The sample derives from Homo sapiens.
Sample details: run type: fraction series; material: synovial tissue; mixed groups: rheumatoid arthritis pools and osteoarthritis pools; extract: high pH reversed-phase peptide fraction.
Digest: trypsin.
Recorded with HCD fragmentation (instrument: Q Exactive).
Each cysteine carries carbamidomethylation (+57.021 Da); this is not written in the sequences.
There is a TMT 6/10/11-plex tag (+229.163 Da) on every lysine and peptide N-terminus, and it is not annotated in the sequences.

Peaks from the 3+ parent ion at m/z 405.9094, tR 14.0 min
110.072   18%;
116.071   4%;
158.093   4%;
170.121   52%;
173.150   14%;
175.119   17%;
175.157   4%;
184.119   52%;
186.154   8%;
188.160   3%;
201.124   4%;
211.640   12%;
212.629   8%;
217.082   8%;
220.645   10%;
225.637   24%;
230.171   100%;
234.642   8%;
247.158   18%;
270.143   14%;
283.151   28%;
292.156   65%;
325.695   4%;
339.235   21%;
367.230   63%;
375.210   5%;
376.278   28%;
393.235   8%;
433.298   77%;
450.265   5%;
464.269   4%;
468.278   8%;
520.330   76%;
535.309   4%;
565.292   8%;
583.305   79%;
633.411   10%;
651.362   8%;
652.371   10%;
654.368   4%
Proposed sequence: HTDLSGK
Match probability: 0.99
PTMs: only the fixed ones
Calculated mass: 1214.7025 Da
Precursor error: +3.2 ppm
Share of listed intensity explained: 76%
Backbone bonds with an ion: 6 of 6
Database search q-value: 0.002
Organism: Homo sapiens
Observed mass: 1214.706 Da
Peptide ends: one end was not made by the enzyme
Order not fixed by the main ion series: none
Peaks accounted for: [(110.072, "imm(H)"), (184.119, "b1++"), (201.124, "LS internal"), (217.082, "TD internal"), (225.637, "b2-H2O++"), (230.171, "cleaved tag"), (234.642, "b2++"), (283.151, "b3-H2O++"), (292.156, "b3++"), (339.235, "a1"), (367.230, "b1"), (376.278, "y1"), (433.298, "y2"), (450.265, "b2-H2O"), (468.278, "b2"), (520.330, "y3"), (565.292, "b3-H2O"), (583.305, "b3"), (633.411, "y4")]